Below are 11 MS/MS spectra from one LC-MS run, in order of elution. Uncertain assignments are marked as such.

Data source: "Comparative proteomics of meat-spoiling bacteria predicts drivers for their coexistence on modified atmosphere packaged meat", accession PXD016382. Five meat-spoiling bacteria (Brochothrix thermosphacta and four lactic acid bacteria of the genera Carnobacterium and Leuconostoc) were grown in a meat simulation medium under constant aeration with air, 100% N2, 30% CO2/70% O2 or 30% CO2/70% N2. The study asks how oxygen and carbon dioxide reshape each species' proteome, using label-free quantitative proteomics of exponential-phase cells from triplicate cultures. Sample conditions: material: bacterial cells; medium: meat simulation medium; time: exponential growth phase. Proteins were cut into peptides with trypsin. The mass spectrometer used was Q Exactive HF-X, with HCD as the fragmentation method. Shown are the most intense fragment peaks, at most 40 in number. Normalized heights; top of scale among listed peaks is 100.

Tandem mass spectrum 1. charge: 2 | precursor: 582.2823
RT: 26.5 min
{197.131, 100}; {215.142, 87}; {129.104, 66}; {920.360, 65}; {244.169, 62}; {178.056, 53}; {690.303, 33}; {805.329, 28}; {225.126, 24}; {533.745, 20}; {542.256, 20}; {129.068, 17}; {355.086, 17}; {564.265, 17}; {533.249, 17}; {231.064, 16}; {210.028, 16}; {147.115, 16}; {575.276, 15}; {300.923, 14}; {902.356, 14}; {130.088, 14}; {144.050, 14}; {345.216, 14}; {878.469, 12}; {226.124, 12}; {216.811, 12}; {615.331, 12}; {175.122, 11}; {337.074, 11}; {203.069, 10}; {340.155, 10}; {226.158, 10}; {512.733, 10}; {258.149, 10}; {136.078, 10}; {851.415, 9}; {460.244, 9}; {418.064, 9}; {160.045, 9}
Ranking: unassigned

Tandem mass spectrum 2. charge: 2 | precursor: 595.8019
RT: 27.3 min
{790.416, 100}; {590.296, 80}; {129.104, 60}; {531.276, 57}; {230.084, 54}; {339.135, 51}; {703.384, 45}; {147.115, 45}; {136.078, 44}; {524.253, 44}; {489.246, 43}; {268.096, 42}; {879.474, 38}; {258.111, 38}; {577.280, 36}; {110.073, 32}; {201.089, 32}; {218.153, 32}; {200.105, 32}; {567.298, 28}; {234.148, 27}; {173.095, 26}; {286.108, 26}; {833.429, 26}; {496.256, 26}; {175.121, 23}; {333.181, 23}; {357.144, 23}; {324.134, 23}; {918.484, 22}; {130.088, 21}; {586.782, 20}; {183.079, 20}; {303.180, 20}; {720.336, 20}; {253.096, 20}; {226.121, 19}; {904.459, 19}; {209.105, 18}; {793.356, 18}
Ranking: unknown

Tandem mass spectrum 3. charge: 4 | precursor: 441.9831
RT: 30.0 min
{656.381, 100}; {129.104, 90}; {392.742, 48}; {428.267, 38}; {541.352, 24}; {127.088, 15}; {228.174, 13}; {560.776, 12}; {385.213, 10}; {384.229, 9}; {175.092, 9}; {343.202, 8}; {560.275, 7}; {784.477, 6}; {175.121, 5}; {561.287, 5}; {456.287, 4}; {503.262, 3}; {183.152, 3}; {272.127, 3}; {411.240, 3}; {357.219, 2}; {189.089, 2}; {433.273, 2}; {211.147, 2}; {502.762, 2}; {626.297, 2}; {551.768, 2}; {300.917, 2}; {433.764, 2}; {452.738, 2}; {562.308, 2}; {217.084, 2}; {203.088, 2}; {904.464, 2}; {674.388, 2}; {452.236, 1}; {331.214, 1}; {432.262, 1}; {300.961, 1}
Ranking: unidentified

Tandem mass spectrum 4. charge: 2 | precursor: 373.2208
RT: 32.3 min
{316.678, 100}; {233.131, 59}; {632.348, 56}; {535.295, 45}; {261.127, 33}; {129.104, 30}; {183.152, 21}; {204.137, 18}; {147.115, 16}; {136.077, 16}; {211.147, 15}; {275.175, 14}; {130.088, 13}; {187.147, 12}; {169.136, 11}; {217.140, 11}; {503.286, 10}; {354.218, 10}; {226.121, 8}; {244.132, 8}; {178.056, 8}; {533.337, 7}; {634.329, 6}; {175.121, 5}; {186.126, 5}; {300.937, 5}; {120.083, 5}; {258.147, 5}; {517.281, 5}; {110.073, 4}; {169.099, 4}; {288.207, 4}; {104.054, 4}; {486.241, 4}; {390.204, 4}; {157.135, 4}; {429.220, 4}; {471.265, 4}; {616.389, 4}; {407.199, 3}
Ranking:
- LPYPAGK, 80%
- another sequence or form, 20%
Marked peaks: {"y1-H2O": 129.10, "y1-NH3": 130.09, "imm Y": 136.08, "y1": 147.12, "int. PA": 169.10, "a2": 183.15, "y2-H2O": 186.13, "y2": 204.14, "b2": 211.15, "int. PAG": 226.12, "int. PY-CO": 233.13, "y3-NH3": 258.15, "int. PY": 261.13, "y3": 275.18, "y6++": 316.68, "y4-H2O": 354.22, "int. PYPA": 429.22, "b4": 471.27, "int. PYPAG": 486.24, "y5": 535.30, "y6": 632.35}

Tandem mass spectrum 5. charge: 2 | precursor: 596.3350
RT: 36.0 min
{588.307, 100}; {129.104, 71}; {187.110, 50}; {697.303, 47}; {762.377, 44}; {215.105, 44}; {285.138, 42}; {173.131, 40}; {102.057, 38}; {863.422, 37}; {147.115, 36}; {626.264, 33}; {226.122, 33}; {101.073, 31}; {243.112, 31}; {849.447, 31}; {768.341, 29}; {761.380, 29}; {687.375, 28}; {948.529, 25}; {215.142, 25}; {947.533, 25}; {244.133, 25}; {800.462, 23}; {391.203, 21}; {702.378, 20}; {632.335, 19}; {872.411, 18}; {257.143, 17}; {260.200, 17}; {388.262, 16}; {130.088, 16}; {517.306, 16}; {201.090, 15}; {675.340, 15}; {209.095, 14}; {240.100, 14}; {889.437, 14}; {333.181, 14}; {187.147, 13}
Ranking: none found

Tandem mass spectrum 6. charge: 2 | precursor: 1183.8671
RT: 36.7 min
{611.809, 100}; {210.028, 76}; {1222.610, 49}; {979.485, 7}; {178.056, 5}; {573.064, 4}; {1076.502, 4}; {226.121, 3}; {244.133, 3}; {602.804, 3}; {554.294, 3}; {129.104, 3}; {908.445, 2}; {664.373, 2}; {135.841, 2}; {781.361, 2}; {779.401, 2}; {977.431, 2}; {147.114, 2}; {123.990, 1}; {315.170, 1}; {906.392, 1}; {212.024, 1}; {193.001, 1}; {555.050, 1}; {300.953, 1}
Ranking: unknown

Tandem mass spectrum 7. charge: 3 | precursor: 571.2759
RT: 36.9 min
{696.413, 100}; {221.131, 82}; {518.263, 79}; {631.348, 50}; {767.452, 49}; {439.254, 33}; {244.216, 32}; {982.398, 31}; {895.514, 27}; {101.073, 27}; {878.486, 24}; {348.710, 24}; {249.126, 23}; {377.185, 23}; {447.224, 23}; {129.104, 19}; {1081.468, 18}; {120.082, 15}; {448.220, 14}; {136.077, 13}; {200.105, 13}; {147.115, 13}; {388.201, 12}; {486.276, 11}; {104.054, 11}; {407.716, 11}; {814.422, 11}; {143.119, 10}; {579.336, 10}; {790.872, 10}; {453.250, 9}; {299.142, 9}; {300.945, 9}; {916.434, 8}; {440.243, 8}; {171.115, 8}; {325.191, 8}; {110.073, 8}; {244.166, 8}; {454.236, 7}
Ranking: no confident match

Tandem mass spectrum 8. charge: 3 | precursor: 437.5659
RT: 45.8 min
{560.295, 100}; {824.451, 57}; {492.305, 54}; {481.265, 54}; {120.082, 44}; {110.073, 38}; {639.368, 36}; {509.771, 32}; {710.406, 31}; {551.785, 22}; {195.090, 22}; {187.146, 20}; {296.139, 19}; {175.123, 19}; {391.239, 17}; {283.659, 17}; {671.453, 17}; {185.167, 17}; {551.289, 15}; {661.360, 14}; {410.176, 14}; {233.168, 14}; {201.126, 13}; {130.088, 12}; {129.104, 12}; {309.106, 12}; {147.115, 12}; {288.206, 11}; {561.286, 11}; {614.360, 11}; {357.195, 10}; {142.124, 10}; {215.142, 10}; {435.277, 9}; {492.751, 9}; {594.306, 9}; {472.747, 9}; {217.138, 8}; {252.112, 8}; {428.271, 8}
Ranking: no peptide assigned

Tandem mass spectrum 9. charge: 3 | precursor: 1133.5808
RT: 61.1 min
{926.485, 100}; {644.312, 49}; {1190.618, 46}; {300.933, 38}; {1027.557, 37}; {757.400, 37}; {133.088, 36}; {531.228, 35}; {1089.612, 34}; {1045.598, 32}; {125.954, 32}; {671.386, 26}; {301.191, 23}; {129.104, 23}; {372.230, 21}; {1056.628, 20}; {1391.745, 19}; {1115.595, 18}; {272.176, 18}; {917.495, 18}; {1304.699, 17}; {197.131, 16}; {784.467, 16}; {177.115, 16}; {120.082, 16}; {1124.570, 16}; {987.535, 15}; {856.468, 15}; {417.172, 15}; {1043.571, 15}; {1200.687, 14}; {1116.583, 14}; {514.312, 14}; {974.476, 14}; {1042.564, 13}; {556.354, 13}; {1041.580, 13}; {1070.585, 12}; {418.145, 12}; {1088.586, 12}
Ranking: not identified

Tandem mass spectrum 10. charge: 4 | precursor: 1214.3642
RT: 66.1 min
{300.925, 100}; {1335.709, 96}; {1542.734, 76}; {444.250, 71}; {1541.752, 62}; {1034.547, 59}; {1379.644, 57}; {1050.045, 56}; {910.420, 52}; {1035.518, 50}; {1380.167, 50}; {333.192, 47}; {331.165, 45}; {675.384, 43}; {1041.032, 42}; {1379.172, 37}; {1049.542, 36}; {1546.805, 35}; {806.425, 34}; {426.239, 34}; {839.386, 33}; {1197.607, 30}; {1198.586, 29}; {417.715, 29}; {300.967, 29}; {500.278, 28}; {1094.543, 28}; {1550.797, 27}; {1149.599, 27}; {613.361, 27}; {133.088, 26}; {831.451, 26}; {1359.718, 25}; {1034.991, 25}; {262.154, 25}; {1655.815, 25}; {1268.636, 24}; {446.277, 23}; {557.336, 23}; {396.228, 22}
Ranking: unknown

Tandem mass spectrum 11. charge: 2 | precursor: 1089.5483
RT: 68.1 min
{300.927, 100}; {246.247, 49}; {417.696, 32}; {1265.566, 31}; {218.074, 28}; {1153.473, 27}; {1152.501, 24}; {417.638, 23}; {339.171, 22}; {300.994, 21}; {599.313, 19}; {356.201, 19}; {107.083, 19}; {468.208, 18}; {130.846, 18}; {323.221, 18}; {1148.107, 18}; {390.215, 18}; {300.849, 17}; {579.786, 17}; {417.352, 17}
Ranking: unidentified